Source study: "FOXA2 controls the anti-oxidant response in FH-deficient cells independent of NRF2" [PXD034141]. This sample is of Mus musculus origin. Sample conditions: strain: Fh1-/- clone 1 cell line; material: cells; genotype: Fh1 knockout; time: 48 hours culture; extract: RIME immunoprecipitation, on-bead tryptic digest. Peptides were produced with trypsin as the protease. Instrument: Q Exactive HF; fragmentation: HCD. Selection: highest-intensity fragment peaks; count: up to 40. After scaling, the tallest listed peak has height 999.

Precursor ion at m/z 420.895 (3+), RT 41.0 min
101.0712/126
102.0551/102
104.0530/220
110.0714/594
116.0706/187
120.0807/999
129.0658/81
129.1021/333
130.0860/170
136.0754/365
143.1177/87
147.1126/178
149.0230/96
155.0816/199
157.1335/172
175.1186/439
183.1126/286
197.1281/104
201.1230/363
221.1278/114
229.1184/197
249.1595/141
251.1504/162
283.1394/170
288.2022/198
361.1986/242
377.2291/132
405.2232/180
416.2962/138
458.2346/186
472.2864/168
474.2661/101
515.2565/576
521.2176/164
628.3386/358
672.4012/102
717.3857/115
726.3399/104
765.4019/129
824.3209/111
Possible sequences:
- LDPGLHLGPGER - 99%
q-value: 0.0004; From protein: Kinesin-like protein KIFC1 (Kifc1, Q9QWT9); Protein positions: 573-584; Species: Mus musculus; Observed mass: 1259.663 Da; Order taken from the database: L1-D2, P3-L5, P9-E11
What each peak is: 102.0551 Imm-E, 110.0714 Imm-H, 175.1186 y1, 201.1230 a2, 229.1184 b2, 405.2232 int. PGLH, 458.2346 y4, 515.2565 y5, 628.3386 y6, 765.4019 y7